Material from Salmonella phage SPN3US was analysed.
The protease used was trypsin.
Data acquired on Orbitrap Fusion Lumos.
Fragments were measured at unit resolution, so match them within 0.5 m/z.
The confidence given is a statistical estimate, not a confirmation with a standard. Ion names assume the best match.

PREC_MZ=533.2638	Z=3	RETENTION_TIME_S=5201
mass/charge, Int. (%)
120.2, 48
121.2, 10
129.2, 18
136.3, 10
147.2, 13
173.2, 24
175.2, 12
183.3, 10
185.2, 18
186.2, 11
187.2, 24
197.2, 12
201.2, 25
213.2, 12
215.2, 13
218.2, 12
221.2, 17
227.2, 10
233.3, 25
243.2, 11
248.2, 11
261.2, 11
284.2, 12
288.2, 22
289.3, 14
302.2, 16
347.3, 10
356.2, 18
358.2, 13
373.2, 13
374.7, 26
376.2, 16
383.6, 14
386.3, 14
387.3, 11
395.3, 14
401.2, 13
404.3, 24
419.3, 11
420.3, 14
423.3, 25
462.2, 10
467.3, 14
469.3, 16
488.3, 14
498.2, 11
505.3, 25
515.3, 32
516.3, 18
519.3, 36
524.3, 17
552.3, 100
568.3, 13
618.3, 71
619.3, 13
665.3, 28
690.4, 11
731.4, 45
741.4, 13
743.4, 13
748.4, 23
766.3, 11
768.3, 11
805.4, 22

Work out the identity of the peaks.
120.2 imm F | 147.2 y1+ | 218.2 y2+ | 289.3 y3+ | 302.2 b3+ | 386.3 y4-H2O+ | 404.3 y4+ | 488.3 b5-H2O+ | 519.3 y5+ | 618.3 y6+ | 619.3 y6+ isotope | 731.4 y7+ | 768.3 b7+

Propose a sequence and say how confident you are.
1. AETFGFDVIVDDAAK (prob. 0.99)

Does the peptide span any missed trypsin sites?
None were missed.

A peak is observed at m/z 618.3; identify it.
Peak at m/z 618.3, assigned y6+: the last 6 residues (VDDAAK), charge 1+.

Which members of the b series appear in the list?
b3 and b7.

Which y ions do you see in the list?
y1, y2, y3, y4, y5, y6 and y7.